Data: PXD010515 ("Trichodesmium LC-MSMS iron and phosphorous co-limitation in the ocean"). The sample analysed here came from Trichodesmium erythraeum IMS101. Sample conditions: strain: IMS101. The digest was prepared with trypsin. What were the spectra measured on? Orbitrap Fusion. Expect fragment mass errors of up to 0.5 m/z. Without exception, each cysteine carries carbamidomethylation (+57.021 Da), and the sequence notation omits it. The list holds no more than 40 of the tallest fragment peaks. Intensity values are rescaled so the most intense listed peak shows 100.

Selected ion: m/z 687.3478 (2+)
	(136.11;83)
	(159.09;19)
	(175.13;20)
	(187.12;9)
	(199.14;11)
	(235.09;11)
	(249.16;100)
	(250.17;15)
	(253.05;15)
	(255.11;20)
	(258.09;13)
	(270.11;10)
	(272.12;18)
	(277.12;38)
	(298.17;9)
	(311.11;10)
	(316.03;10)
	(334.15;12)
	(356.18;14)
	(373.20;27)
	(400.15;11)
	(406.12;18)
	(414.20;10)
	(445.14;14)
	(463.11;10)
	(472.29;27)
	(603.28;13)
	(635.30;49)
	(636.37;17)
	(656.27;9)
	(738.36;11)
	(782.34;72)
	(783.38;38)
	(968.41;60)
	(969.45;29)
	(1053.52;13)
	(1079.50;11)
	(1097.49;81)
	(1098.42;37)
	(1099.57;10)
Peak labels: 175.13 [y(1) +R], 272.12 [y(2) +P], 373.20 [y(3) +T], 472.29 [y(4) +V], 635.30 [y(5) +Y], 782.34 [y(6) +F], 968.41 [y(7) +W], 1097.49 [y(8) +E], 277.12 [b(2) +YI], 406.12 [b(3) +E], 255.11 [y(2)-17], 356.18 [y(3)-17], 1079.50 [y(8)-18], 249.16 [a(2)], 159.09 [immonium W], 636.37 [y(5) M+1], 783.38 [y(6) M+1], 969.45 [y(7) M+1], 1098.42 [y(8) M+1]
Top hit: YIEWFYVTPR
Conf.: confident, 99%
Formula: C69H92N14O16 | Precursor error: -0.4 ppm | Explained intensity: 69% | Cleavages seen: 8 of 9 | Source protein: Sterol desaturase-like (Tery_3134, Q10ZR0) | Neutral mass: 1372.681 Da | Stretches of unproven order: Y1-I2